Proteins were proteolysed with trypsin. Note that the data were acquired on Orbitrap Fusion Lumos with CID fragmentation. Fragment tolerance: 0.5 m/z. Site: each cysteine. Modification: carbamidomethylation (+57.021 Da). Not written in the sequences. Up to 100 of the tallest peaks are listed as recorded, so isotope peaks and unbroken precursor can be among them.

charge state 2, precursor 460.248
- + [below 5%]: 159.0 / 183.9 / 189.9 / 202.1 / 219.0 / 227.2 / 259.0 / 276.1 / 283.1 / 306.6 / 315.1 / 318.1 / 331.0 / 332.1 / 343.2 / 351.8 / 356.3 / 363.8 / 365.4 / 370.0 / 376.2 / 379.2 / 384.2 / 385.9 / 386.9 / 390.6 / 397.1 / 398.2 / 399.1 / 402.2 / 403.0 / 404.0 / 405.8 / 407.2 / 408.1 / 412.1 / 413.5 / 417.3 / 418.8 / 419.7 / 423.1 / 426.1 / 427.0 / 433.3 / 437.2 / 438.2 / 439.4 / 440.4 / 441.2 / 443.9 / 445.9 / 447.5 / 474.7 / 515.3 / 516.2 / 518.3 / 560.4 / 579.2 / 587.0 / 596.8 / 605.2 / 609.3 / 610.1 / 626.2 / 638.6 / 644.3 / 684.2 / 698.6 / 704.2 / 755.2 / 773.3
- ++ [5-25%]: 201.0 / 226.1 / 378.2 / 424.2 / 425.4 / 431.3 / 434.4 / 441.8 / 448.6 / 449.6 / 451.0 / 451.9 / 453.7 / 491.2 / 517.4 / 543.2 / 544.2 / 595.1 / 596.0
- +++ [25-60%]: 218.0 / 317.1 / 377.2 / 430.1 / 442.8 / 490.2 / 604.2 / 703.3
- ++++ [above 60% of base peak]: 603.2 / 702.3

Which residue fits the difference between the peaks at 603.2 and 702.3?
Gap of 99.1 observed, consistent with residue mass 99.1 for valine (V).

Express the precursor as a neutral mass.
Computed: 918.481 Da. Method: (m/z − 1.00728) × 2.

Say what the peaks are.
a2 (189.9) | b2 (218.0) | y2 (276.1) | b3 (317.1) | y3 (377.2) | y3 13C (378.2) | b4-H2O (412.1) | b4 (430.1) | b4 13C (431.3) | precursor-H2O++ (451.0) | y4 (490.2) | y4 13C (491.2) | b5 (543.2) | b5 13C (544.2) | y5 (603.2) | y5 13C (604.2) | b6-H2O (626.2) | b6 (644.3) | y6 (702.3) | y6 13C (703.3) | b7 (773.3)

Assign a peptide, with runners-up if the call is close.
GCVILTEK
Assignment confidence: 99%

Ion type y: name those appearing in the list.
y2, y3, y4, y5 and y6.